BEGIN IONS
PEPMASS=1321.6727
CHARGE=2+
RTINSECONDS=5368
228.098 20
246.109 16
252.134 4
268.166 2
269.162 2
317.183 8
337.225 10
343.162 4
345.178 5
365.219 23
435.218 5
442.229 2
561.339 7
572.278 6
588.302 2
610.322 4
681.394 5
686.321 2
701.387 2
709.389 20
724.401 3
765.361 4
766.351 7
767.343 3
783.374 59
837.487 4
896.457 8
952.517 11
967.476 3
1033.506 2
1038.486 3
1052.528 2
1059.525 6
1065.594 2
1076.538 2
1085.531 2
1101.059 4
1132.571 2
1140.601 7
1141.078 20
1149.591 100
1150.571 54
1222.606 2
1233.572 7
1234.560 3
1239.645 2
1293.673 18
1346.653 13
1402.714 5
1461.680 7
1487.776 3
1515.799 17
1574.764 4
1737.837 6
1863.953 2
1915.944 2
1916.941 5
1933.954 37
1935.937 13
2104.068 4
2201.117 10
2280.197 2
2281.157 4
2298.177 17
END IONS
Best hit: SSAVPPGLPVYLDLC(+71.04)YIPNHSNSK
Confidence in the match: 0.90
PTMs: propionamide on C15; Theoretical neutral mass: 2641.3210 Da; Precursor error: +3.7 ppm; Intensity explained: 72%; Backbone bonds with an ion: 16 of 23; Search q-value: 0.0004; Taxon: Homo sapiens; Stretches of unproven order: S1-A3, G7-L8, P9-V10, S21-K24
Interpreted peaks: 435.218 (y4) | 572.278 (y5) | 686.321 (y6) | 783.374 (y7) | 896.457 (y8) | 1059.525 (y9) | 1233.572 (y10) | 1346.653 (y11) | 1461.680 (y12) | 1574.764 (y13) | 1737.837 (y14) | 1933.954 (y16) | 967.476 (y16++) | 2104.068 (y18) | 1052.528 (y18++) | 2201.117 (y19) | 1101.059 (y19++) | 2298.177 (y20) | 1149.591 (y20++) | 246.109 (b3) | 345.178 (b4) | 442.229 (b5) | 709.389 (b8) | 765.361 (y7-H2O) | 766.351 (y7-NH3) | 1915.944 (y16-H2O) | 1916.941 (y16-NH3) | 2281.157 (y20-NH3) | 1141.078 (y20-NH3++) | 228.098 (b3-H2O) | 317.183 (a4) | 681.394 (a8) | 252.134 (internal PPG) | 268.166 (internal AVP) | 365.219 (internal AVPP) | 561.339 (internal PPGLPV) | 588.302 (internal PVYLD) | 701.387 (internal PVYLDL)

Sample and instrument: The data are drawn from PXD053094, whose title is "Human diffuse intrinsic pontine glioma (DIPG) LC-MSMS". The sample is from Homo sapiens. Sample conditions: material: anti-Flag immunoprecipitate from whole-cell lysate; extract: Flag affinity pull-down, SDS-PAGE gel bands. Proteolysis was carried out with trypsin. For these measurements the instrument was Q Exactive HF and fragmentation was done by HCD.